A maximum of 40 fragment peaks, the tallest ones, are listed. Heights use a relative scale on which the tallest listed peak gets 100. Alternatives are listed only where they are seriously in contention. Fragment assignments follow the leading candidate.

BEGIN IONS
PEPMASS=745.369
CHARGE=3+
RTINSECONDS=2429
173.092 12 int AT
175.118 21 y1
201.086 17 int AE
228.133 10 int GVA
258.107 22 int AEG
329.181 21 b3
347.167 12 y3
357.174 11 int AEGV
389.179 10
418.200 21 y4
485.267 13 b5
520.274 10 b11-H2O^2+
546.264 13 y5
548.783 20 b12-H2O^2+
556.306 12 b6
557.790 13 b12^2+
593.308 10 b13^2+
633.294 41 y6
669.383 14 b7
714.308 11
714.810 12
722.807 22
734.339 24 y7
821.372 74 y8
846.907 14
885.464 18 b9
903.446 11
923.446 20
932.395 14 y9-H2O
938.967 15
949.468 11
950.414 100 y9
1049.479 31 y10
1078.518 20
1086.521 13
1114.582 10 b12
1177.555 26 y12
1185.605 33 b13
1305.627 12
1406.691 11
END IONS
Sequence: KAEGVALTN(+0.98)ATGAVESTSQAGDR [98%]
Modified residues: deamidation on N9 | Monoisotopic mass: 2233.0822 Da | Intensity explained: 77% | Bond coverage: 16 of 22 | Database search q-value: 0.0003 | Protein match: Protein kinase C and casein kinase substrate in neurons protein 1 (PACSIN1, Q9BY11) | Protein positions: 322-344 | Protein's organism: Homo sapiens | Order not shown by the fragments: K1-E3, G4-V5, T8-N9, A10-T11, G21-D22

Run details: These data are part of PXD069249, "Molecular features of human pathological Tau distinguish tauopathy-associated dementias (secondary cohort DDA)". The sample was taken from Homo sapiens. Pathological Tau was isolated from post-mortem brain tissue of people with different tauopathies to find disease-specific molecular features. This subset compares progressive supranuclear palsy, corticobasal degeneration and Pick's disease in one brain region (Brodmann area 39). Peptides were produced with trypsin as the protease. Instrument: Q Exactive HF, HCD.